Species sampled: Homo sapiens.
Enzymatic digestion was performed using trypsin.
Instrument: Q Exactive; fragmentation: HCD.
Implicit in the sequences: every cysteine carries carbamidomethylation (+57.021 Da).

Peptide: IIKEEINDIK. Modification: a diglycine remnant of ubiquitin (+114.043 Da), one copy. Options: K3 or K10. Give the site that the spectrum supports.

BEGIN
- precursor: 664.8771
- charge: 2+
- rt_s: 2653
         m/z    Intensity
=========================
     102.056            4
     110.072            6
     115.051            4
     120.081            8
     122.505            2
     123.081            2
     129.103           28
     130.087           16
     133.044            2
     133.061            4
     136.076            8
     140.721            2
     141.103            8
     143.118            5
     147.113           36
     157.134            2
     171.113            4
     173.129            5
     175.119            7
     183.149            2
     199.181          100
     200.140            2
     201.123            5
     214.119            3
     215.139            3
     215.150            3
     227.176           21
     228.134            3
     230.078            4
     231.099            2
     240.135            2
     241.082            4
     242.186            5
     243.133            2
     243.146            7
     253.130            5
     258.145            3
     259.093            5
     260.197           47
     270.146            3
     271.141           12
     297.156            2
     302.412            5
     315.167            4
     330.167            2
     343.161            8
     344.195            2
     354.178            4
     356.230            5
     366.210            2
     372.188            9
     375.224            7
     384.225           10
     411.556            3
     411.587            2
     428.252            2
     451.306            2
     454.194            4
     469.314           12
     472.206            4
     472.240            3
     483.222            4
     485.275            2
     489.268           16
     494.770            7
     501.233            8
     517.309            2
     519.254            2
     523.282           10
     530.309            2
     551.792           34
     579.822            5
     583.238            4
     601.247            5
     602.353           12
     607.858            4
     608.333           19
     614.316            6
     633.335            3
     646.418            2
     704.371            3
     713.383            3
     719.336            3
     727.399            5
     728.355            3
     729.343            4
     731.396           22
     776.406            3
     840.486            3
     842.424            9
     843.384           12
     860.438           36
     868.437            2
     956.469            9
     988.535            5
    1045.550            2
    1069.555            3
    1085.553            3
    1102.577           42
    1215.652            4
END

The ions y1 at 147.113, y2 at 260.197 and y7 at 860.438 fit K3 and not K10. The modification is assigned to K3: IIK[GG]EEINDIK.

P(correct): 0.99
Annotation:
- y1, 147.113
- y2, 260.197
- y3, 375.224
- y4, 489.268
- y5, 602.353
- y6, 731.396
- y7, 860.438
- y8, 1102.577
- y8^2+, 551.792
- y9, 1215.652
- y9^2+, 608.333
- b2, 227.176
- b3, 469.314
- b5, 727.399
- b6, 840.486
- b8, 1069.555
- y1-H2O, 129.103
- y1-NH3, 130.087
- y2-H2O, 242.186
- y4-NH3, 472.240
- y6-H2O, 713.383
- y7-H2O, 842.424
- y8-NH3, 1085.553
- b3-H2O, 451.306
- a2, 199.181
- IN-CO internal, 200.140
- EI-CO internal, 215.139
- IN internal, 228.134
- ND internal, 230.078
- EE-CO internal, 231.099
- EE-H2O internal, 241.082
- EI internal, 243.133
- EE internal, 259.093
- IND internal, 343.161
- K[GG]E-CO internal, 344.195
- K[GG]E-H2O internal, 354.178
- IK[GG] internal, 356.230
- K[GG]E internal, 372.188
- EIND internal, 472.206
- K[GG]EE-H2O internal, 483.222
- IK[GG]E internal, 485.275
- K[GG]EE internal, 501.233
- IK[GG]EE internal, 614.316
- E immonium, 102.056